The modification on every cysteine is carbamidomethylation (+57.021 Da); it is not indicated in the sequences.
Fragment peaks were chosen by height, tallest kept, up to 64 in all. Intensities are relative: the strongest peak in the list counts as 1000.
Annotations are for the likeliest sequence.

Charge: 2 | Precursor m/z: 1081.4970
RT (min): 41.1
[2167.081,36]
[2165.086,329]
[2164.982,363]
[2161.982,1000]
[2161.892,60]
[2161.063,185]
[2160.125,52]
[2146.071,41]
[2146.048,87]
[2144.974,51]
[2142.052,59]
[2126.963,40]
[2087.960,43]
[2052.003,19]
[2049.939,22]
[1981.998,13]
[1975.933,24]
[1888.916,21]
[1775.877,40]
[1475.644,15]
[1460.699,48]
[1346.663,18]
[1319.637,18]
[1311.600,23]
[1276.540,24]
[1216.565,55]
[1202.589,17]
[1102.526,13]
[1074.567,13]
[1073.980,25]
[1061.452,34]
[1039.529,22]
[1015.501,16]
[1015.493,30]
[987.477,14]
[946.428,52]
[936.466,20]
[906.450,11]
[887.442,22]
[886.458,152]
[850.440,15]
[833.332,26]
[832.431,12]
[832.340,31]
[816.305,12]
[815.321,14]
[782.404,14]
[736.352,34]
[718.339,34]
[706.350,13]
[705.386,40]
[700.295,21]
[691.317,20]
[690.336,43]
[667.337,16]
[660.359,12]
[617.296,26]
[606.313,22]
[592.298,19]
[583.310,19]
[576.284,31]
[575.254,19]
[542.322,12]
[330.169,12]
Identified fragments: p at 2161.982, y7 at 886.458, y10 at 1216.565, b9 at 946.428, y18-NH3 at 2087.960, y5 at 690.336, y4 at 576.284, y8 at 1015.493, b8 at 833.332, b12 at 1276.540, b6 at 575.254, y17++ at 987.477, b8-H2O at 815.321, y9 at 1102.526, b8-NH3 at 816.305
Best match: GMGLTDEQ(deam)INSEPVNTNWR
ID confidence: strong
Could also be: none
Precursor mass error: +2.2 ppm
Explained intensity: 42%
Bond coverage: 9 of 18
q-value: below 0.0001
Neutral mass: 2160.979 Da
Order not fixed by the main ion series: G1-M2, G3-D6, E7-Q8, P13-V14, T16-R19

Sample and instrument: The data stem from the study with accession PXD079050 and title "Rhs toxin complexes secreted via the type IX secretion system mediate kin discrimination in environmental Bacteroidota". Organism(s): Chryseobacterium nematophagum. Experimental condition: material: culture supernatant (secreted proteins); genotype: wild type; time: overnight culture; extract: TCA precipitation. Digest: trypsin. Data were collected on timsTOF HT.